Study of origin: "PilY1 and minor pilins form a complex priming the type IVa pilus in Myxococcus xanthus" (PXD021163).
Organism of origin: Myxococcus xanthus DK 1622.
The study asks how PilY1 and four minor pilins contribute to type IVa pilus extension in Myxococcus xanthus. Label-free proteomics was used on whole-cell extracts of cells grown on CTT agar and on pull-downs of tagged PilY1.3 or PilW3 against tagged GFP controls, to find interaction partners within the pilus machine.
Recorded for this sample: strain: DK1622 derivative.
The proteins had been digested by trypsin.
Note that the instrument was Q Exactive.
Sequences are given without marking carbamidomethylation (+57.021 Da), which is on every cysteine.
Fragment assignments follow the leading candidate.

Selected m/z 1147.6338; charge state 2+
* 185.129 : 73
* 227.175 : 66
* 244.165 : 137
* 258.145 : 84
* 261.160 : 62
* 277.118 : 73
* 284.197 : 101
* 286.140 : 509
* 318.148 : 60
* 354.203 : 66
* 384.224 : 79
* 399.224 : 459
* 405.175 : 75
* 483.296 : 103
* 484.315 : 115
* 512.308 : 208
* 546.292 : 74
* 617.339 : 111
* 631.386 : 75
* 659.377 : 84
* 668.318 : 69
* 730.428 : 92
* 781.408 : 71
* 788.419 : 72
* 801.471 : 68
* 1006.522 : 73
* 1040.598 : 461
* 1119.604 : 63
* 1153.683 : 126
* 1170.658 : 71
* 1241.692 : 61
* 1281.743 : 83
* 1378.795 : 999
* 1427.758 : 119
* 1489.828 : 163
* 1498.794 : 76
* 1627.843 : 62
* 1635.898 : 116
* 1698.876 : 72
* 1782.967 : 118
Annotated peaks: y6 (730.428), y7 (801.471), y10 (1040.598), y11 (1153.683), y13 (1281.743), y14 (1378.795), y16 (1635.898), y17 (1782.967), b3 (286.140), b4 (399.224), b5 (512.308), b6 (659.377), b7 (788.419), y15-NH3 (1489.828), a3 (258.145), a5 (484.315), a6 (631.386), int AL (185.129), int IL (227.175), int LF (261.160), int FE (277.118), int GIL (284.197), int FEQ (405.175)
Call: DGILLFEQPGALPAAALEDLLK (99%)
Mods: none
Formula: C106H172N24O32
Theoretical neutral mass: 2293.2569 Da
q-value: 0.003
Organism: Myxococcus xanthus
Order taken from the database: D1-I3, G10-A11, P13-A15, L17-K22